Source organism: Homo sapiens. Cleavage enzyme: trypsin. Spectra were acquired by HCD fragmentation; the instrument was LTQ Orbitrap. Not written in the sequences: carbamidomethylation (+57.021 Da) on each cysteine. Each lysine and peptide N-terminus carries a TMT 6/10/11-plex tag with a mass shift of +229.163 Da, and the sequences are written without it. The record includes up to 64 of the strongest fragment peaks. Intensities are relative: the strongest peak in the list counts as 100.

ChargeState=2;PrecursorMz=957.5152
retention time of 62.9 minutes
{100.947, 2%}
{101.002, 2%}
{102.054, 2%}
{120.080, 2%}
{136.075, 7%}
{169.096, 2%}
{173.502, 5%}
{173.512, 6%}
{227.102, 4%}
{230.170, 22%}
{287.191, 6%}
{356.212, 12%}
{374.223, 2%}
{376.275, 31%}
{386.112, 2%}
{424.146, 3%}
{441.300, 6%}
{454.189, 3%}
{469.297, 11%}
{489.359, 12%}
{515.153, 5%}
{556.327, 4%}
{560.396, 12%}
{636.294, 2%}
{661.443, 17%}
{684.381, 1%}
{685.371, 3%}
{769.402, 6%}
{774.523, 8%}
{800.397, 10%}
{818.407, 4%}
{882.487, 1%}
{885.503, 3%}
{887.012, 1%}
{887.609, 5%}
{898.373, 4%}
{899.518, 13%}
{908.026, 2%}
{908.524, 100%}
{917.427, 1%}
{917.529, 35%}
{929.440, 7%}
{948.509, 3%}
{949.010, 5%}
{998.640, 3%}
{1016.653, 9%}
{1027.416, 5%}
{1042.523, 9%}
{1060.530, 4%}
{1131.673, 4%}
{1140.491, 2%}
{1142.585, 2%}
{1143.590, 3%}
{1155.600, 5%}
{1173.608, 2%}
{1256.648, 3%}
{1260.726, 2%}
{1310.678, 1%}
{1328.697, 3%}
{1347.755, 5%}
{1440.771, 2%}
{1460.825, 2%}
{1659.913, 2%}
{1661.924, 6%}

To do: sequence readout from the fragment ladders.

The 2+ precursor at m/z 957.5152 corresponds to a neutral mass of 1913.016 Da.

The y ions, taken from the C-terminus, build up from water plus a proton (19.018):
y1 376.275: +357.257 = K(+229.16)
y2 489.359: +113.084 = L/I
y3 560.396: +71.037 = A
y4 661.443: +101.047 = T
y5 774.523: +113.080 = L/I
y6 887.609: +113.086 = L/I
y7 1016.653: +129.044 = E
y8 1131.673: +115.020 = D
y9 1260.726: +129.053 = E
y10 1347.755: +87.029 = S
y11 1460.825: +113.070 = L/I
Beyond the last y ion, up to the whole peptide (MH+): 453.20 = residues left unassigned

Here is the b series, read from the N-terminus and starting from a proton (1.007):
b1 287.191: +286.184 = G with the terminal +229.16
b2 454.189: +166.998 = S(+79.97)
b(n) 898.373: +444.184 = residues left unassigned
b(n) 1027.416: +129.043 = E
b(n) 1140.491: +113.075 = L/I

The matched peptide reads GS[+79.9663]ISEDELITAIK and has a calculated mass of 1913.016 Da. The ladders do not distinguish L from I.

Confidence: high, 99%
Fragment matches: y1 at 376.28, y2 at 489.36, y3 at 560.40, y4 at 661.44, y5 at 774.52, y6 at 887.61, y7 at 1016.65, y8 at 1131.67, y9 at 1260.73, y10 at 1347.76, y11 at 1460.83, b1 at 287.19, b2 at 454.19, b6 at 898.37, b7 at 1027.42, b8 at 1140.49, y7-H2O at 998.64, b2-H3PO4 at 356.21, b3-H3PO4 at 469.30, b4-H3PO4 at 556.33, b4-H2O at 636.29, b5-H3PO4 at 685.37, b6-H3PO4 at 800.40, b7-H3PO4 at 929.44, b8-H3PO4 at 1042.52, b9-H3PO4 at 1155.60, b10-H3PO4 at 1256.65, b12-H3PO4 at 1440.77, precursor-H3PO4^2 at 908.52, precursor-H2O^2 at 948.51, immonium E at 102.05, tag ion at 230.17, precursor-H2O^2 isotope at 949.01